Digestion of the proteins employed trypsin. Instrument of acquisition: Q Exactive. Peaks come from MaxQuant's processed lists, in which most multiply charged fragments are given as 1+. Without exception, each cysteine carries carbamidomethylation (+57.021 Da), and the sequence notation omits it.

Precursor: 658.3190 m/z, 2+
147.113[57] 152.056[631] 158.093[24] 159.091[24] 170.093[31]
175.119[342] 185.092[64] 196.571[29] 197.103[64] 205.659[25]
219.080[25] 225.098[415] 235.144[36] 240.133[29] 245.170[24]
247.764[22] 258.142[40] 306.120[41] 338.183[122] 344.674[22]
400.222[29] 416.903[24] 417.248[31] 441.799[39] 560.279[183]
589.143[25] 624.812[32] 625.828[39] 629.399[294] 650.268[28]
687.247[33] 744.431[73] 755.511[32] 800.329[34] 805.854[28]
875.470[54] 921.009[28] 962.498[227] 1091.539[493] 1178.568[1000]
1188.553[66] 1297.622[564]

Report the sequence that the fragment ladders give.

Precursor: m/z 658.3190; charge: 2+; neutral mass: 1314.623 Da.

y ladder as read from the C-terminus, with water plus a proton (19.018) as the base:
y1 175.119: +156.101 = R
y3 417.248: +242.129 = a gap that fits E + L/I, or K + N (order open)
y5 629.399: +212.151 = a gap that fits L/I + V (order open)
y6 744.431: +115.032 = D
y7 875.470: +131.039 = M
y8 962.498: +87.028 = S
y9 1091.539: +129.041 = E
y10 1178.568: +87.029 = S
From the final y ion to the full peptide (MH+): 137.06 = H

The b series is read from the N-terminus and starts from a proton (1.007):
b2 225.098: +224.091 = a gap that fits H + S (order open)
b ion 687.247: +462.149 = a stretch of undetermined residues
b ion 800.329: +113.082 = L/I

b 800.329 plus y 417.248 differs from the neutral mass plus two protons by 99.06 = V

The steps fix HSESMDLV<242.129>R, where a mass stands for residues that they leave open. Any L could be I.

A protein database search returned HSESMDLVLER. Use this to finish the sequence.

LE accounts for the 242.129 gap (calc. 242.127).
The peptide's calculated mass is 1314.624 Da.

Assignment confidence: very high
Interpreted peaks: 158.09 (y1-NH3); 175.12 (y1); 197.10 (a2); 219.08 (int SM); 225.10 (b2); 400.22 (y3-NH3); 417.25 (y3); 629.40 (y5); 687.25 (b6); 744.43 (y6); 800.33 (b7); 875.47 (y7); 962.50 (y8); 1091.54 (y9); 1178.57 (y10)